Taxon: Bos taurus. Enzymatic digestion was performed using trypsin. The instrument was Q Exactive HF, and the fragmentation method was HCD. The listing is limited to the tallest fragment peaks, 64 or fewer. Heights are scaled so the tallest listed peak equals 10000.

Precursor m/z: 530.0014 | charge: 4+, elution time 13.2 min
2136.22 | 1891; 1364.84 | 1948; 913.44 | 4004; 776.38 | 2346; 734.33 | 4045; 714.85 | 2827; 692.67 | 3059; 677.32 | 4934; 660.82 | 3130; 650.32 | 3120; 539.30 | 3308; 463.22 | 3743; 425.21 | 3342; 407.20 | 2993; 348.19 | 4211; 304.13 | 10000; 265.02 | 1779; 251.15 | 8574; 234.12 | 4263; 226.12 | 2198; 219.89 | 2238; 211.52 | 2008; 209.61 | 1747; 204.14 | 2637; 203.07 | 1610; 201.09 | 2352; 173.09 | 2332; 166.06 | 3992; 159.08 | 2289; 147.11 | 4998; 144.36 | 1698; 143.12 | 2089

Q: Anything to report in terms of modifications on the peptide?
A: Yes. Present: oxidation on M7.

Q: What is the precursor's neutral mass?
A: 2115.976 Da, i.e. (m/z − 1.00728) × 4.

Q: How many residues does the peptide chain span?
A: Peptide length = 20 residues.

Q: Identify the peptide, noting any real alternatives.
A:
1. LHSSPQM[+15.9949]AAQHHVVDDGSGK (0.99)

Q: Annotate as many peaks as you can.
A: 147.11 y1 | 204.14 y2 | 348.19 y4 | 463.22 y5 | 677.32 y7 | 776.38 y8 | 913.44 y9 | 660.82 y13^2 | 734.33 y14^2 | 251.15 b2 | 425.21 b4 | 650.32 b6 | 407.20 b4-H2O | 226.12 internal PQ

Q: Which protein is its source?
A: Scinderin (SCIN, Q28046), residues 378 to 397.

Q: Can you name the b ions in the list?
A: b2, b4 and b6.

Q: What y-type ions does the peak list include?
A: y1, y2, y4, y5, y7, y8, y9, y13 and y14.

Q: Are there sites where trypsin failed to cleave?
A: No.